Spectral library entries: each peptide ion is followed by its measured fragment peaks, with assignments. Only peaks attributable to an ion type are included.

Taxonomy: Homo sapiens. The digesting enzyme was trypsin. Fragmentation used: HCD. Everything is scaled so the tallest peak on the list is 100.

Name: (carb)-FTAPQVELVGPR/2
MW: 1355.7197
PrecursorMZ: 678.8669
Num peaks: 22
101.071 6 imm(Q)
120.081 25 imm(F)
163.087 24 a1
175.119 5 y1
191.081 38 b1
226.118 35 PQ internal
272.171 6 y2
274.119 91 b2-H2O
292.129 29 b2
325.186 12 PQV internal
329.192 19 y3
345.155 17 b3-H2O
411.236 3 y4-NH3
428.259 6 y4
454.228 12 PQVE internal
489.276 4 y9-NH3^2
497.788 11 y9^2
541.345 12 y5
670.390 21 y6
769.456 32 y7
897.512 11 y8
994.568 100 y9
Assignment confidence: firm, 99%

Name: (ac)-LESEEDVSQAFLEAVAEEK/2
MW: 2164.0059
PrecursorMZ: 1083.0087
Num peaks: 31
128.107 34 a1
217.081 8 ES internal
257.148 18 a2
276.153 15 y2
285.145 45 b2
346.123 17 ESE internal
372.175 24 b3
374.117 10 EED internal
461.149 26 SEED internal
476.233 36 y4
483.206 21 b4-H2O
501.220 24 b4
575.302 26 y5
630.262 16 b5
646.340 25 y6
727.280 18 b6-H2O
745.290 90 b6
775.381 17 y7
844.353 25 b7
888.470 25 y8
931.396 10 b8
1035.530 35 y9
1106.570 41 y10
1130.488 18 b10
1234.641 19 y11
1277.552 15 b11
1321.656 100 y12
1420.735 22 y13
1535.759 17 y14
1664.788 20 y15
1880.867 20 y17
Assignment confidence: firm, 99%

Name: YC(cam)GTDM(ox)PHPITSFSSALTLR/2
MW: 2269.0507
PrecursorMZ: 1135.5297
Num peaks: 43
110.071 15 imm(H)
120.081 2 imm(F)
136.075 8 imm(Y)
158.092 2 y1-NH3
171.078 2 TS-H2O internal
175.119 13 y1
189.086 2 TS internal
207.124 14 PH-CO internal
235.118 21 PH internal
271.173 2 y2-NH3
288.203 4 y2
296.107 2 a2
319.106 2 C(cam)GT internal
324.101 10 b2
382.153 3 M(ox)PH internal
389.251 2 y3
434.133 5 C(cam)GTD internal
482.170 2 b4
573.367 3 y5
597.197 3 b5
646.862 2 y12^2
660.405 4 y6
680.232 5 b6-CH4SO
706.385 5 y13-H2O^2
715.390 4 y13^2
726.216 3 b6-H2O
747.435 5 y7
763.913 2 y14^2
894.509 4 y8
914.346 15 b8-CH4SO
950.353 3 a8
978.339 5 b8
981.534 12 y9
1082.582 19 y10
1103.532 18 p-CH4SO^2
1124.485 2 b10-CH4SO
1195.667 6 y11
1274.709 4 y12-H2O
1292.717 100 y12
1429.767 7 y13
1526.828 10 y14
1527.829 11 y14 M+1
1724.898 2 y16-CH4SO
Assignment confidence: firm, 99%

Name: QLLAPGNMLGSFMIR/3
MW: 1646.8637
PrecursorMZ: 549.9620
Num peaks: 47
101.071 2 a1
104.053 28 imm(M)
120.081 13 imm(F)
155.082 3 PG internal
175.119 14 y1
199.180 3 LL-CO internal
207.113 3 SF-CO internal
214.155 6 a2
217.137 4 ML-CO internal
224.140 3 b2-H2O
225.124 1 b2-NH3
227.176 2 LL internal
235.108 2 SF internal
242.150 5 b2
245.132 2 ML internal
269.125 17 PGN internal
271.177 3 y2-NH3
274.119 3 GSF-H2O internal
288.203 4 y2
292.129 3 GSF internal
337.224 1 b3-H2O
338.207 9 b3-NH3
340.163 3 APGN internal
355.235 7 b3
400.165 6 PGNM internal
402.219 2 y3-NH3
408.261 8 b4-H2O
409.245 2 b4-NH3
419.244 8 y3
423.170 3 GSFM internal
426.272 15 b4
566.312 7 y4
580.345 4 b6
603.297 2 y11-NH3^2
611.809 2 y11^2
653.345 12 y5
676.378 8 b7-H2O
677.365 6 b7-NH3
692.354 6 y6-H2O
694.389 22 b7
710.366 100 y6
805.441 2 y7-H2O
807.419 5 b8-H2O
808.404 8 b8-NH3
823.450 25 y7
825.431 8 b8
954.494 4 y8
Assignment confidence: firm, 99%

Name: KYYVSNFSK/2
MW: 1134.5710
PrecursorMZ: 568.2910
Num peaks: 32
120.081 13 imm(F)
129.102 100 y1-H2O
130.087 8 y1-NH3
136.076 19 imm(Y)
147.113 10 y1
202.082 4 SN internal
216.134 3 y2-H2O
234.144 19 y2
235.143 3 YV-CO internal
263.138 6 YV internal
264.170 2 a2
274.155 8 b2-H2O
275.138 9 b2-NH3
292.164 10 b2
299.139 4 YY-CO internal
301.150 2 VSN internal
327.134 7 YY internal
349.151 3 SNF internal
381.213 11 y3
426.201 3 YYV internal
437.218 3 b3-H2O
455.230 3 b3
464.215 2 YVSN internal
495.255 3 y4
554.294 4 b4
559.781 9 p-NH3^2
565.262 2 y5-NH3
582.288 28 y5
681.357 22 y6
755.369 3 b6
844.418 63 y7
1007.482 54 y8
Assignment confidence: firm, 99%

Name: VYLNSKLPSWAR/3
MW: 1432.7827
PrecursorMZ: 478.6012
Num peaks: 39
136.076 55 imm(Y)
175.119 5 y1
198.123 2 SK-H2O internal
200.138 1 LN-CO internal
202.082 1 NS internal
216.134 10 SK internal
228.133 5 LN internal
235.144 52 a2
246.157 1 y2
249.159 10 YL-CO internal
263.139 19 b2
277.154 6 YL internal
308.662 9 y5^2
311.209 2 SKL-H2O internal
312.165 2 NSK-H2O internal
315.165 2 LNS internal
329.219 1 SKL internal
330.177 2 NSK internal
391.198 2 YLN internal
429.254 2 y7^2
432.234 5 y3
443.261 8 LNSK internal
472.771 2 y8^2
519.267 9 y4
529.791 14 y9^2
530.290 14 y9^2 M+1
577.325 2 y10-H2O^2
577.818 4 y10-NH3^2
586.332 27 y10^2
599.297 1 y5-NH3
616.319 100 y5
659.356 2 y11-NH3^2
667.862 13 y11^2
668.367 16 y11^2 M+1
711.394 1 y6-H2O
729.403 35 y6
857.499 9 y7
944.525 14 y8
1058.572 6 y9
Assignment confidence: firm, 99%